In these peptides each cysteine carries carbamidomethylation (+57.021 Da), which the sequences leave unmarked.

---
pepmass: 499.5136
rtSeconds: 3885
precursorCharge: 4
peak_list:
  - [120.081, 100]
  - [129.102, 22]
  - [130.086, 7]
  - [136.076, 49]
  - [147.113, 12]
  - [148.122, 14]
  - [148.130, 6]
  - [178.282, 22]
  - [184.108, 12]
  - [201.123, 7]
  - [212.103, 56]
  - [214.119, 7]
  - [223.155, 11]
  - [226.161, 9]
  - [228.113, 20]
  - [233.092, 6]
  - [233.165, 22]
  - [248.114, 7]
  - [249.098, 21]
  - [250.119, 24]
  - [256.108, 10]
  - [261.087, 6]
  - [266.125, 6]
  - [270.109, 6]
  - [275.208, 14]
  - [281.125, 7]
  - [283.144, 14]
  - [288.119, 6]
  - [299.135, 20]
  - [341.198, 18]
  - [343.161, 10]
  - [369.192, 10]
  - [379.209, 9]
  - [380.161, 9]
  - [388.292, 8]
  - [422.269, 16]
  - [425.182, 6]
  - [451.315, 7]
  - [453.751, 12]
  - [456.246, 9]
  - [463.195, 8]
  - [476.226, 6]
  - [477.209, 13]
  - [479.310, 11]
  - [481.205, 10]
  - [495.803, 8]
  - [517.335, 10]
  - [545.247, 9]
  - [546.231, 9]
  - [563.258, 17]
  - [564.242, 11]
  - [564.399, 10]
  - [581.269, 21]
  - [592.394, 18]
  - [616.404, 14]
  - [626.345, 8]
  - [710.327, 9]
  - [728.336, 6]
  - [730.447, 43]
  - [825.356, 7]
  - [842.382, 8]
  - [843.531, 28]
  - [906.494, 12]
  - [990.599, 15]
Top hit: QHIDSFNYFINVEIKK
Probability correct: 99%
Molecular formula: C93H139N23O26; Error: -0.4 ppm; Backbone bonds with an ion: 13 of 15; Protein match: DNA-directed RNA polymerase III subunit RPC2 (POLR3B, Q9NW08); Residues: 42-57; Precursor neutral mass: 1994.025 Da
Ions assigned:
* 120.081 = immonium F
* 136.076 = immonium Y
* 730.447 = y6
* 843.531 = y7
* 129.102 = y1-H2O
* 249.098 = b2-NH3
* 581.269 = b5
* 563.258 = b5-H2O
* 422.269 = y7^2
* 990.599 = y8
* 616.404 = y5
* 275.208 = y2
* 477.209 = b4-NH3
* 147.113 = y1
* 564.242 = b5-NH3
* 517.335 = y4
* 343.161 = internal NVE
* 710.327 = b6-H2O
* 379.209 = b3
* 456.246 = internal INVE
* 842.382 = b7
* 388.292 = y3
* 495.803 = y8^2
* 130.086 = y1-NH3
* 825.356 = b7-NH3
* 248.114 = b2-H2O
* 214.119 = internal NV
* 476.226 = b4-H2O
* 728.336 = b6
* 425.182 = internal FNY
* 266.125 = b2

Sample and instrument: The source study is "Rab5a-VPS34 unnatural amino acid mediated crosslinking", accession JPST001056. The sample is from Homo sapiens. Recombinant Rab5a(Q79L, S84BrCO6K)-GTP incubated with VPS34 or complex II; crosslinked product excised from SDS-PAGE gel (~126 kDa), in-gel digested; LC-MS/MS on Orbitrap Fusion Lumos for crosslink identification. Conditions of this sample: material: SDS-PAGE gel band of crosslinked product (~126 kDa); treatment: crosslinking with Rab5a(Q79L)-GTP carrying BrCO6K at position 84; crosslinking partner: VPS34 complex II. The proteins were cleaved with trypsin. The spectra were recorded on Orbitrap Fusion Lumos.